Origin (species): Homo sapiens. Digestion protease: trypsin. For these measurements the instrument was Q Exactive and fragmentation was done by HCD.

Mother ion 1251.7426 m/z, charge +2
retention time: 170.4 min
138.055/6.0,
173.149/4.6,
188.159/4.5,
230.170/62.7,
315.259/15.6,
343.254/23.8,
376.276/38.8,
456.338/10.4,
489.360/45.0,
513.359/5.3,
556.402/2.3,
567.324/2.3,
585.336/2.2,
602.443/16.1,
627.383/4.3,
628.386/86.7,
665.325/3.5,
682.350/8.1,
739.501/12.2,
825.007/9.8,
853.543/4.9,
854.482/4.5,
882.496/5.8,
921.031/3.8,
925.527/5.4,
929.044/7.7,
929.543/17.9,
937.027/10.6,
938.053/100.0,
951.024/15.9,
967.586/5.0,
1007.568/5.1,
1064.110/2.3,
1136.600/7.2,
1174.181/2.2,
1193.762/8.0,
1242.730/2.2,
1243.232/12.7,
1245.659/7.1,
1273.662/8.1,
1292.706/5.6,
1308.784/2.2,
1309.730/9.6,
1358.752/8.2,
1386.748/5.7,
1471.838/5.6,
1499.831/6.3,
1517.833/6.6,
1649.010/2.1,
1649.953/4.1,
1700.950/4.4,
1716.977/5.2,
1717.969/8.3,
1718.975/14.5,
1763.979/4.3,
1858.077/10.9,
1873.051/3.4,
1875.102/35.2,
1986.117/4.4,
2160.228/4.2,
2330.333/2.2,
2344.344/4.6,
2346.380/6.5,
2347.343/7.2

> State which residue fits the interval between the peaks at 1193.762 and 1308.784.
The interval measures 115.022 and matches aspartate (D), residue mass 115.027.

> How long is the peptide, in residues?
It contains 18 residues.

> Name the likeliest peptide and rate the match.
(tmt)-ILGDPEALRDLLNNHILK(tmt) (almost certain, 99%)

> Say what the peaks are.
y1 376.276
y2 489.360
y3 602.443
y4 739.501
y5 853.543
y6 967.586
y8 1193.762
y9 1308.784
y12 1649.010
y12²⁺ 825.007
y14 1875.102
y14²⁺ 938.053
y17 2160.228
b1 343.254
b2 456.338
b3 513.359
b4 628.386
b6 854.482
b7 925.527
b10 1309.730
b13 1649.953
b14 1763.979
b14²⁺ 882.496
b15²⁺ 951.024
b16²⁺ 1007.568
b17²⁺ 1064.110
y14-NH3 1858.077
y14-H2O²⁺ 929.044
y14-NH3²⁺ 929.543
b10-NH3 1292.706
a1 315.259
prec-H2O²⁺ 1242.730
prec-NH3²⁺ 1243.232
int PEALR 567.324
int PEALRD 682.350
tag ion 230.170

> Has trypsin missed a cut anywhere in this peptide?
Missed after R9; count 1.